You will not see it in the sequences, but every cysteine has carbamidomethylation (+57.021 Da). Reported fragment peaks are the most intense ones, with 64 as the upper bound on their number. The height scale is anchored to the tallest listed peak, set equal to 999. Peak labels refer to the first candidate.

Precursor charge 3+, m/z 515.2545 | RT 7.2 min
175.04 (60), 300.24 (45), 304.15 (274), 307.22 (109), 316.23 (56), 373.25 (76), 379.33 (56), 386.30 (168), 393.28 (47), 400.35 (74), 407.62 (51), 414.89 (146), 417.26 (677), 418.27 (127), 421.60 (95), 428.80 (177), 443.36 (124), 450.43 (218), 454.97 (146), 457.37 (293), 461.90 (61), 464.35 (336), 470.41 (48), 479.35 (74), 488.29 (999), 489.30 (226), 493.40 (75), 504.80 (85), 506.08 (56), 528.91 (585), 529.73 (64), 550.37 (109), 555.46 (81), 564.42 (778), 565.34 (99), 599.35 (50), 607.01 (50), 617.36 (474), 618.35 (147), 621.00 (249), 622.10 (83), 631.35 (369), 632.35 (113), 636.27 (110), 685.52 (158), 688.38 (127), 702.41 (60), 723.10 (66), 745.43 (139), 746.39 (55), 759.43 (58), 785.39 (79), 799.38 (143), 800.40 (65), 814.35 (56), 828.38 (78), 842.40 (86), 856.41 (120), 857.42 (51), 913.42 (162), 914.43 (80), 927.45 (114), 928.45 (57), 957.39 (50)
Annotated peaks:
m/z 175.04: y1+ +R
m/z 304.15: y2+ +E
m/z 417.26: y3+ +L
m/z 488.29: y4+ +A
m/z 617.36: y5+ +E
m/z 688.38: y6+ +A
m/z 745.43: y7+ +G
m/z 373.25: y7++
m/z 454.97: y8++ +Y
m/z 723.10: y14++
m/z 493.40: b6+
m/z 636.27: b7+ +E(me)
m/z 799.38: b8+ +Y
m/z 856.41: b9+ +G
m/z 428.80: b9++
m/z 927.45: b10+ +A
m/z 464.35: b10++
m/z 528.91: b11++ +E
m/z 564.42: b12++ +A
m/z 621.00: b13++ +L
m/z 599.35: y5-H2O+
m/z 555.46: b12-H2O++
m/z 685.52: b14++ or y13-H2O++
m/z 418.27: y3+ isotope
m/z 489.30: y4+ isotope
m/z 746.39: y7+ isotope
m/z 800.40: b8+ isotope
m/z 857.42: b9+ isotope
m/z 928.45: b10+ isotope
Match: VGGHAAE(me)YGAEALER (0.80); alternatively anything else (0.20)

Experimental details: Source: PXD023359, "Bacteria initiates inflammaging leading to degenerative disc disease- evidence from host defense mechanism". Species of origin: Homo sapiens. Recorded for this sample: clinical group: degenerated disc. Enzymatic digestion was performed using trypsin. Mass spectrometer LTQ Orbitrap Velos, fragmentation CID. MS2 resolution: low (0.5 m/z tolerance).